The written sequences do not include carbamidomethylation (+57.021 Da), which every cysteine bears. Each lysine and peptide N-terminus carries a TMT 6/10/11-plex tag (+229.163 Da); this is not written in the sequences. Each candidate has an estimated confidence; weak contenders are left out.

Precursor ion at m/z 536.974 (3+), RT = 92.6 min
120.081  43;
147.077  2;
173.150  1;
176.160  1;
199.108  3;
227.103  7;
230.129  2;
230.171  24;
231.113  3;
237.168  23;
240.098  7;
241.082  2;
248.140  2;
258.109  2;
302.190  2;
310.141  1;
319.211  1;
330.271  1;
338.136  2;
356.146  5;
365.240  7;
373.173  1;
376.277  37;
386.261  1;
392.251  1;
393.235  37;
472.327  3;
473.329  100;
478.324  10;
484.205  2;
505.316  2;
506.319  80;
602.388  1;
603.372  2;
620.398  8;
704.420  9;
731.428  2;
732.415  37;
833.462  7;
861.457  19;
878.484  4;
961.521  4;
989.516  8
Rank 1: YLPEEQFPK, probability 0.99
Theoretical neutral mass: 1607.8965 Da
Bond coverage: 8 of 8
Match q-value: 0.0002
Measured neutral mass: 1607.900 Da
Cleavage: one end was not made by the enzyme
Residues whose order the peaks leave open: none
Fragment annotation:
120.08,imm F
199.11,internal PE-CO
227.10,internal PE
230.17,intact tag
237.17,y2++
240.10,internal EQ-H2O
258.11,internal EQ
302.19,y3-NH3++
338.14,internal PEE-H2O
356.15,internal PEE
365.24,a1
376.28,y1
393.24,b1
473.33,y2
478.32,a2
484.21,internal PEEQ
506.32,b2
602.39,y3-H2O
603.37,b3
620.40,y3
704.42,a4
731.43,y4-NH3
732.42,b4
833.46,a5
861.46,b5
961.52,a6
989.52,b6

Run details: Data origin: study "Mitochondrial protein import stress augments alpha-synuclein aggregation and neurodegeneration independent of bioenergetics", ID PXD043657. This sample is of Mus musculus origin. Proteolysis: trypsin. Note that the instrument was Orbitrap Fusion Lumos.